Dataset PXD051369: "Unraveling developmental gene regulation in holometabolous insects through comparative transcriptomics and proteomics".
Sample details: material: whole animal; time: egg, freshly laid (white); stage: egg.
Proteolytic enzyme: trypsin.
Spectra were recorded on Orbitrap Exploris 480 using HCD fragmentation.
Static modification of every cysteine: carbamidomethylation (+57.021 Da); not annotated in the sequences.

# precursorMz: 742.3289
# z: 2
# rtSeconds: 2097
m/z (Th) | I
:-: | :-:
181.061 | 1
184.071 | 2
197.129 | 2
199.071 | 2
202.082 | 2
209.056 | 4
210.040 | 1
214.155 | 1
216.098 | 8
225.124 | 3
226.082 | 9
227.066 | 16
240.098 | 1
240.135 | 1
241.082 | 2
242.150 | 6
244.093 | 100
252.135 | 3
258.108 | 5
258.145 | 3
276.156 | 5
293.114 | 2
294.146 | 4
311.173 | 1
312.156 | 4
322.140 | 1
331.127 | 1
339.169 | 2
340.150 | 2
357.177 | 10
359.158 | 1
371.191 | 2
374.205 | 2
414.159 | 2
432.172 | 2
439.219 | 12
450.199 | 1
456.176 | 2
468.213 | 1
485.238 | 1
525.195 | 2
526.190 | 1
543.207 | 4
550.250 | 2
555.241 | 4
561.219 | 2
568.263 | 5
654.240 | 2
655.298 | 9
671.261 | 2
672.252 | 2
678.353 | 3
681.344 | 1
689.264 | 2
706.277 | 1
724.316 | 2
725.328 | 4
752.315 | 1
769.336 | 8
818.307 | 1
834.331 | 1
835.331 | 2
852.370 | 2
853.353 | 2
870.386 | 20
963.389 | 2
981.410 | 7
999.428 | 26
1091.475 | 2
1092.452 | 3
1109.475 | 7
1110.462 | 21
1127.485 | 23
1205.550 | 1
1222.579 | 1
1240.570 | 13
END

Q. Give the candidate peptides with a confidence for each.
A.
1. DQIQETNSEYEK 99%

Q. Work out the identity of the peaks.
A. 184.071 [NS-H2O internal]; 202.082 [NS internal]; 214.155 [QI-CO internal]; 216.098 [a2+]; 226.082 [b2-H2O+]; 227.066 [b2-NH3+]; 240.098 [QE-H2O internal]; 242.150 [QI internal]; 244.093 [b2+]; 258.108 [QE internal]; 258.145 [y2-H2O+]; 276.156 [y2+]; 293.114 [EY internal]; 331.127 [NSE internal]; 339.169 [b3-H2O+]; 340.150 [b3-NH3+]; 357.177 [b3+]; 359.158 [QET internal]; 371.191 [IQE internal]; 432.172 [ETNS internal]; 439.219 [y3+]; 468.213 [b4-NH3+]; 485.238 [b4+]; 550.250 [y4-H2O+]; 555.241 [y9-H2O++]; 568.263 [y4+]; 655.298 [y5+]; 752.315 [y6-NH3+]; 769.336 [y6+]; 852.370 [y7-H2O+]; 853.353 [y7-NH3+]; 870.386 [y7+]; 981.410 [y8-H2O+]; 999.428 [y8+]; 1109.475 [y9-H2O+]; 1110.462 [y9-NH3+]; 1127.485 [y9+]; 1240.570 [y10+]

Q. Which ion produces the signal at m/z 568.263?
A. m/z 568.263 is identified as y4+, representing the last 4 residues (EYEK), charge 1+.